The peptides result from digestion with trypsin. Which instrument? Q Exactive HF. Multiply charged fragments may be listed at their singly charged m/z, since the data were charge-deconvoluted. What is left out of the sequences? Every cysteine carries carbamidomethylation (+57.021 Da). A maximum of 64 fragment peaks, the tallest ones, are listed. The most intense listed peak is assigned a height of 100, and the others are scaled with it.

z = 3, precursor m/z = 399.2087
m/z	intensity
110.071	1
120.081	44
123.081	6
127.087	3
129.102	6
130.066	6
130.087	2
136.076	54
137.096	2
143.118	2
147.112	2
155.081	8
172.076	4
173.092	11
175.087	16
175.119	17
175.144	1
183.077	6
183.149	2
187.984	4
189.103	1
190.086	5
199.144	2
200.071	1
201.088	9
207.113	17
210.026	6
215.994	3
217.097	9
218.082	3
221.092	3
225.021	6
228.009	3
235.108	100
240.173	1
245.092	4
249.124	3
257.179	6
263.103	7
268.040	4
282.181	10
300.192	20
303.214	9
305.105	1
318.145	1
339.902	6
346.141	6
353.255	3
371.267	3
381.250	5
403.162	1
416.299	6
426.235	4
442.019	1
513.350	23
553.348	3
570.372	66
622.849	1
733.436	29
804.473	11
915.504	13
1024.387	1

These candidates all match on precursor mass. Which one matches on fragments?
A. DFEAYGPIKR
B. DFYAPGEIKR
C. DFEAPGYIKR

DFEAYGPIKR (A). The counts of b and y ions that match are 9 for A, 4 for B and 6 for C.

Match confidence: confident, 99%
Explained peaks: 120.081 [immonium F] | 127.087 [internal-GP-28] | 136.076 [immonium Y] | 155.081 [internal-GP] | 173.092 [internal-EA-28] | 175.119 [y1] | 183.077 [internal-EA-18] | 201.088 [internal-EA] | 221.092 [internal-YG] | 235.108 [a2] | 245.092 [b2-18] | 257.179 [y4^2] | 263.103 [b2] | 303.214 [y2] | 318.145 [internal-YGP] | 416.299 [y3] | 513.350 [y4] | 553.348 [y5-17] | 570.372 [y5] | 733.436 [y6] | 804.473 [y7] | 915.504 [y8-18]